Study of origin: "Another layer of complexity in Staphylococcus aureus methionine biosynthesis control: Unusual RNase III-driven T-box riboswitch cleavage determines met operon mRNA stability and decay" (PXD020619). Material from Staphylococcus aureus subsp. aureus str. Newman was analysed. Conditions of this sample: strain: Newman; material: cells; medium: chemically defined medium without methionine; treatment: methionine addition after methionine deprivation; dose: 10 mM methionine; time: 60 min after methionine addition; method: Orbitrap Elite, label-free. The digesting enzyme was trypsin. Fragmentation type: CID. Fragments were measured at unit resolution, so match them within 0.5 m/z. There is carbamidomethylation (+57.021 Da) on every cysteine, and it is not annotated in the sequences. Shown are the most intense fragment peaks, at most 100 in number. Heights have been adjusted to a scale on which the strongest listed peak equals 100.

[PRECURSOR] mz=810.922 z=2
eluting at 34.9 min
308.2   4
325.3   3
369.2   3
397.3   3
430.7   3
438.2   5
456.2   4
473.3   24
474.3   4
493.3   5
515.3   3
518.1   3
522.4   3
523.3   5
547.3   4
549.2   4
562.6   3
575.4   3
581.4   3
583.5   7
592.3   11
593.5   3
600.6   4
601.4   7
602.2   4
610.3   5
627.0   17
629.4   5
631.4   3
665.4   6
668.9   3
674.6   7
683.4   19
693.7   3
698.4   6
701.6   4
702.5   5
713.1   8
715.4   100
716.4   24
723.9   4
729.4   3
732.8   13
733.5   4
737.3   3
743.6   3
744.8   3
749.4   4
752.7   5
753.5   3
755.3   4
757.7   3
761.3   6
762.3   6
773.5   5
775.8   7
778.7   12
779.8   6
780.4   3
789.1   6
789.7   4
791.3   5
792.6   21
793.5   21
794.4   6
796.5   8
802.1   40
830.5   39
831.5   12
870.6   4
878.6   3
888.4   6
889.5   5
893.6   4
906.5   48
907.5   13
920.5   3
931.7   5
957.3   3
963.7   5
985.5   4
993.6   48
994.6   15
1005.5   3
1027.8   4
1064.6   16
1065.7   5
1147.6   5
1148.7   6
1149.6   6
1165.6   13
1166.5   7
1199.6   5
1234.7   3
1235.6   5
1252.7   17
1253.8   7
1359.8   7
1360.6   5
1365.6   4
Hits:
* VGVLSTAYN[Deamidated]NKPNSR 98%
Mods: deamidation on N9
Molecular formula: C69H113N21O24
Calculated mass: 1619.8267 Da
Share of listed intensity explained: 60%
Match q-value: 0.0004
Organism: Staphylococcus aureus
Residues the ladder does not order: V1-G2, P12-N13, S14-R15
Identified fragments: {"438.2": "b5-H2O+", "473.3": "y4+", "474.3": "y4+ 13C", "601.4": "y5+", "627.0": "y11++", "683.4": "y12++", "698.4": "y6-NH3+", "715.4": "y6+", "716.4": "y6+ 13C", "732.8": "y13++", "773.5": "b8-H2O+", "802.1": "precursor-H2O++", "830.5": "y7+", "831.5": "y7+ 13C", "888.4": "b9-H2O+", "906.5": "b9+", "907.5": "b9+ 13C", "993.6": "y8+", "994.6": "y8+ 13C", "1064.6": "y9+", "1065.7": "y9+ 13C", "1147.6": "y10-H2O+", "1148.7": "b11+", "1165.6": "y10+", "1166.5": "y10+ 13C", "1234.7": "y11-H2O+", "1235.6": "y11-NH3+", "1252.7": "y11+", "1253.8": "y11+ 13C", "1359.8": "b13+"}